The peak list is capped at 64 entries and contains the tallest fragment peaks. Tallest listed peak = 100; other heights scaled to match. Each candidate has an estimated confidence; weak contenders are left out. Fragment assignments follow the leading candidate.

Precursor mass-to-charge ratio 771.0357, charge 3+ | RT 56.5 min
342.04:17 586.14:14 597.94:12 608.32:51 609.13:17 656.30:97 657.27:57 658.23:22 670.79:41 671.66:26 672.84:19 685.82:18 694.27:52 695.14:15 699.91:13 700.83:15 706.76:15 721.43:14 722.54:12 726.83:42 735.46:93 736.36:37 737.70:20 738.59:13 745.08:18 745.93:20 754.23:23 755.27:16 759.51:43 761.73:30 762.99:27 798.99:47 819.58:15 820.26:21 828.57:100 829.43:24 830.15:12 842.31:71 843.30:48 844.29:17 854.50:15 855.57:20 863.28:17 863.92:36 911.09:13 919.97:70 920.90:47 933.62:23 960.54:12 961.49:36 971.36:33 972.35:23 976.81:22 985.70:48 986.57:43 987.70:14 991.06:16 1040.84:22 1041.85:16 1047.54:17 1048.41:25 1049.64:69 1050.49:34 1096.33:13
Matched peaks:
m/z 656.30: y6
m/z 842.31: y8 +GE
m/z 971.36: y9 +E
m/z 608.32: y11(2+) +PF
m/z 798.99: y14(2+) +DHE
m/z 863.28: y15(2+) +E
m/z 919.97: y16(2+) +I
m/z 985.70: y17(2+) +M
m/z 1049.64: y18(2+) +Q
m/z 342.04: b3 +VNQ
m/z 586.14: b5 +MI
m/z 830.15: b7 +ED
m/z 1096.33: b9 +HE
m/z 670.79: b11(2+) +PF
m/z 735.46: b12(2+) +E
m/z 828.57: b14(2+) +GE
m/z 933.62: b16(2+) +PL
m/z 1047.54: b18(2+) +LD
m/z 843.30: y8 iso1
m/z 972.35: y9 iso1
Potential peptides:
- VNQMIEDHEPFEGEPLLDAK: confident
Molecular formula: C101H155N25O35S
Mass error: +0.6 ppm
Explained intensity: 46%
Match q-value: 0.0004
Measured neutral mass: 2310.085 Da
Order not fixed by the main ion series: V1-N2, H8-E9, P10-F11, G13-E14, P15-L16, L17-D18, A19-K20

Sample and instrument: Peptides were generated by digestion with trypsin. Frag. method: CID. Low-resolution MS/MS; allow 0.5 m/z on fragment masses.